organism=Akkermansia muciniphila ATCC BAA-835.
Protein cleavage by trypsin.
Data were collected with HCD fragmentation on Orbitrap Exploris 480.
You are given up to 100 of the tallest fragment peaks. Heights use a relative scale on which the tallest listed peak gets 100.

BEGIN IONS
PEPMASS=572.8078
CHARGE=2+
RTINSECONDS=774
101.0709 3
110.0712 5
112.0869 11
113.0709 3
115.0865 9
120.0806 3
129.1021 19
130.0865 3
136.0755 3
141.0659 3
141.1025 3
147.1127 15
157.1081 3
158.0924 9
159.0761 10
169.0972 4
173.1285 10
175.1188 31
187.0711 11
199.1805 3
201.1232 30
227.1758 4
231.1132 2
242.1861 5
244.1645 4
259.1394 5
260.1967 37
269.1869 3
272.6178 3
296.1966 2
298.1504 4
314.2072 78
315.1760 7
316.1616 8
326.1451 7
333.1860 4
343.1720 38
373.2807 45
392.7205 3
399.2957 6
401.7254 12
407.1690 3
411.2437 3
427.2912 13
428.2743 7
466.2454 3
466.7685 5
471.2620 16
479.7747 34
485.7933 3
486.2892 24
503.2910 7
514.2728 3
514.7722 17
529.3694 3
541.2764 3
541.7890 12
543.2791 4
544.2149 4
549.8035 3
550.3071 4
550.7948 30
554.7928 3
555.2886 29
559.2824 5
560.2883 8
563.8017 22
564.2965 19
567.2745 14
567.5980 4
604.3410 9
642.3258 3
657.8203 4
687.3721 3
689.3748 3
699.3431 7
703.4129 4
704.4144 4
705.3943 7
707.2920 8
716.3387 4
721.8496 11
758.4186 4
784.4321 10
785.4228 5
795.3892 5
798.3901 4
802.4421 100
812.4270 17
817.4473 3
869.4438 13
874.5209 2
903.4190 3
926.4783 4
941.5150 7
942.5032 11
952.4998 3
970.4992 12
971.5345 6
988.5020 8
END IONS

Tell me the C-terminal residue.
The residue is arginine (R).

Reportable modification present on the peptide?
None.

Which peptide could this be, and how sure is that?
1. GERPTTGLGTR (prob. 99%)

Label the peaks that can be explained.
| m/z | ion |
|---|---|
| 175.12 | y(1) |
| 333.19 | y(3) |
| 503.29 | y(5) |
| 604.34 | y(6) |
| 705.39 | y(7) |
| 802.44 | y(8) |
| 401.73 | y(8)++ |
| 479.77 | y(9)++ |
| 187.07 | b(2) |
| 343.17 | b(3) |
| 541.28 | b(5) |
| 642.33 | b(6) |
| 699.34 | b(7) |
| 812.43 | b(8) |
| 869.44 | b(9) |
| 970.50 | b(10) |
| 157.11 | y(1)-H2O |
| 158.09 | y(1)-NH3 |
| 259.14 | y(2)-NH3 |
| 316.16 | y(3)-NH3 |
| 687.37 | y(7)-H2O |
| 784.43 | y(8)-H2O |
| 785.42 | y(8)-NH3 |
| 392.72 | y(8)-H2O++ |
| 941.52 | y(9)-NH3 |
| 471.26 | y(9)-NH3++ |
| 326.15 | b(3)-NH3 |
| 795.39 | b(8)-NH3 |
| 159.08 | a(2) |
| 315.18 | a(3) |
| 942.50 | a(10) |
| 563.80 | p-H2O++ |
| 564.30 | p-NH3++ |
| 112.09 | imm(R-NH3) |

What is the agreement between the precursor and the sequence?
The m/z should be 572.8071 in theory, so the error is +1.2 ppm.

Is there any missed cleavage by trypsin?
No missed cleavages.